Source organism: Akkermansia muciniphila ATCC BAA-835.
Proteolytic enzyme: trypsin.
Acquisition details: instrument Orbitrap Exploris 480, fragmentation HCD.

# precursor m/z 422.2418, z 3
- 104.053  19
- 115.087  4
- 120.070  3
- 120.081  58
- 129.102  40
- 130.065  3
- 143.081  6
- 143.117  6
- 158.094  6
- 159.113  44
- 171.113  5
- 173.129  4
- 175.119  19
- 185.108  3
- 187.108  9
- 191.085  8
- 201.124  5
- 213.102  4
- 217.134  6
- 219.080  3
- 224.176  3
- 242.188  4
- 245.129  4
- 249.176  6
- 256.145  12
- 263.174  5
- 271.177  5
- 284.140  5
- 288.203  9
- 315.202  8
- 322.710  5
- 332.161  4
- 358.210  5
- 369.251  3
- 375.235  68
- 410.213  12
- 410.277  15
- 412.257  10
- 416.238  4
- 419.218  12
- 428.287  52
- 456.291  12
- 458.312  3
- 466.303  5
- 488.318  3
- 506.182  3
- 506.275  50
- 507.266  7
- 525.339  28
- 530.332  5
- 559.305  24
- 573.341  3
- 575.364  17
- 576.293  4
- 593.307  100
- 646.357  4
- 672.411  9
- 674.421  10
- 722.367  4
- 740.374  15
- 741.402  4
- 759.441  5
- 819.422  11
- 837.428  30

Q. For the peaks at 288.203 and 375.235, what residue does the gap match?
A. Between the peaks lies a gap of 87.032, matching serine (S), for which the residue mass is 87.032.

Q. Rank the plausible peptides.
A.
  SVKIPFSMSLR | high

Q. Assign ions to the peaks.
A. 175.12 [y(1)]; 288.20 [y(2)]; 375.24 [y(3)]; 506.28 [y(4)]; 593.31 [y(5)]; 740.37 [y(6)]; 837.43 [y(7)]; 419.22 [y(7)(2+)]; 187.11 [b(2)]; 315.20 [b(3)]; 428.29 [b(4)]; 525.34 [b(5)]; 263.17 [b(5)(2+)]; 672.41 [b(6)]; 759.44 [b(7)]; 158.09 [y(1)-NH3]; 271.18 [y(2)-NH3]; 358.21 [y(3)-NH3]; 245.13 [y(4)-NH3(2+)]; 722.37 [y(6)-H2O]; 819.42 [y(7)-H2O]; 410.21 [y(7)-H2O(2+)]; 410.28 [b(4)-H2O]; 159.11 [a(2)]; 416.24 [precursor-H2O(3+)]; 173.13 [internal SL-CO]; 191.09 [internal SM-CO]; 201.12 [internal SL]; 219.08 [internal SM]; 242.19 [internal KI]; 332.16 [internal PFS]; 104.05 [immonium M]; 120.08 [immonium F]

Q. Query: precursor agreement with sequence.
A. The mass error is +2.1 ppm, as the calculated m/z is 422.2409.